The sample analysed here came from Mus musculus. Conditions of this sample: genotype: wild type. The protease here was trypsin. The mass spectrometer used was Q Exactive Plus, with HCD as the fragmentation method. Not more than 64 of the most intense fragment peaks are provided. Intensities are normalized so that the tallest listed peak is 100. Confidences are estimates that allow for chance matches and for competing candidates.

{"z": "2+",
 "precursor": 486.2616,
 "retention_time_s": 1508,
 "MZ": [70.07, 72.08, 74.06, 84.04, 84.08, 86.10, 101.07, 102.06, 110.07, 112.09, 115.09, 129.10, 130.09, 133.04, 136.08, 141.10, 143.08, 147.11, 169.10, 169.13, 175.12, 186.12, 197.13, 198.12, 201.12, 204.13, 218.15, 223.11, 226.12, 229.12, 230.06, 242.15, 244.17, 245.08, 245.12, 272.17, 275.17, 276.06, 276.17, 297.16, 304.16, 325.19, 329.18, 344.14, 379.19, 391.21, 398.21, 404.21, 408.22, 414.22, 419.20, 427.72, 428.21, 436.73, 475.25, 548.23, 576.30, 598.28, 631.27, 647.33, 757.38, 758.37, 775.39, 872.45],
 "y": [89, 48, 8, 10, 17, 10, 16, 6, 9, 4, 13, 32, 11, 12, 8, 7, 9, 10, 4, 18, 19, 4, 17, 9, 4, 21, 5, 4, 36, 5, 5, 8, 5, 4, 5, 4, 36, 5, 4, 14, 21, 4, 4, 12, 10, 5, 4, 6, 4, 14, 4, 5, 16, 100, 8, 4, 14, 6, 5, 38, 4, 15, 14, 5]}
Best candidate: VPQATAE(+57.02)AK (confidence 70%)
Measured neutral mass: 970.509 Da
Peak annotations: y8 2+ (436.73), Imm-P (70.07), Imm-V (72.08), y6 (647.33), internal-PQ (226.12), y1-H2O (129.10), a2 (169.13), Imm-K-NH3 (84.08), b2 (197.13), y8-NH3 2+ (428.21), Imm-Q (101.07), y7-NH3 (758.37), internal-PQA (297.16), y7 (775.39), y5 (576.30), y1-NH3 (130.09), Imm-Q-NH3 (84.04), y1 (147.11), b4-NH3 (379.19), internal-PQ-CO (198.12), Imm-T (74.06), y4 (475.25), y3 (404.21), y2 (218.15), y8 (872.45), y8-H2O 2+ (427.72), b3 (325.19), y2-NH3 (201.12), internal-PQAT (398.21), y7-H2O (757.38)